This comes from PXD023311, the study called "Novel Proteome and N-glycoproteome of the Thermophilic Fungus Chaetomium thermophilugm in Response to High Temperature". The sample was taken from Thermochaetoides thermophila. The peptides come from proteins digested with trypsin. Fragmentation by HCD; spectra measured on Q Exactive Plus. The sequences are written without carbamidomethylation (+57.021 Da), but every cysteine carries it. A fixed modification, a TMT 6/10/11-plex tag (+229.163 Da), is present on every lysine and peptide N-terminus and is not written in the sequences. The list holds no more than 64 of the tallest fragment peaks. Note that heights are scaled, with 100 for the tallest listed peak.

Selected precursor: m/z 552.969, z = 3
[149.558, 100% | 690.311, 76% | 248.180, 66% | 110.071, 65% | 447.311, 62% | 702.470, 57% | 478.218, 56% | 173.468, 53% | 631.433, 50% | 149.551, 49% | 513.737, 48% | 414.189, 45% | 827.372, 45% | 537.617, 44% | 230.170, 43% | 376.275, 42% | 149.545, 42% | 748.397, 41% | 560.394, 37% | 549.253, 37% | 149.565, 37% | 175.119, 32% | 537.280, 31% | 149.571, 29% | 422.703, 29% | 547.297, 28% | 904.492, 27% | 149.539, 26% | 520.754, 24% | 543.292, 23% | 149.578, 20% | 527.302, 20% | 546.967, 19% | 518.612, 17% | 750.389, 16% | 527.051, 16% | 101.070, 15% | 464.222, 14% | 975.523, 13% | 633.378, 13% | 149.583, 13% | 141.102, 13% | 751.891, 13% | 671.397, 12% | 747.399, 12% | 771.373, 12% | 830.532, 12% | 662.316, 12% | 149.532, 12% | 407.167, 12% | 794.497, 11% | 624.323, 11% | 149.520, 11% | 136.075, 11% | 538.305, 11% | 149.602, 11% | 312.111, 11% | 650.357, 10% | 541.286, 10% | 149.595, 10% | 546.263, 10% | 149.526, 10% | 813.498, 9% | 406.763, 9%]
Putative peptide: DESEHQAAIAK
Reliability: 99%
Explained intensity: 43%; Cleavages seen: 7 of 10; Species: Chaetomium thermophilum; Order not fixed by the main ion series: D1-E4
Explained peaks: 376.28 is y_1 | 447.31 is y_2 | 560.39 is y_3 | 631.43 is y_4 | 702.47 is y_5 | 830.53 is y_6 | 690.31 is b_4 | 827.37 is b_5 | 414.19 is b_5(2+) | 478.22 is b_6(2+) | 513.74 is b_7(2+) | 549.25 is b_8(2+) | 813.50 is y_6-NH3 | 662.32 is a_4 | 546.97 is prec-H2O(3+) | 547.30 is prec-NH3(3+) | 101.07 is imm. Q | 110.07 is imm. H | 230.17 is cleaved tag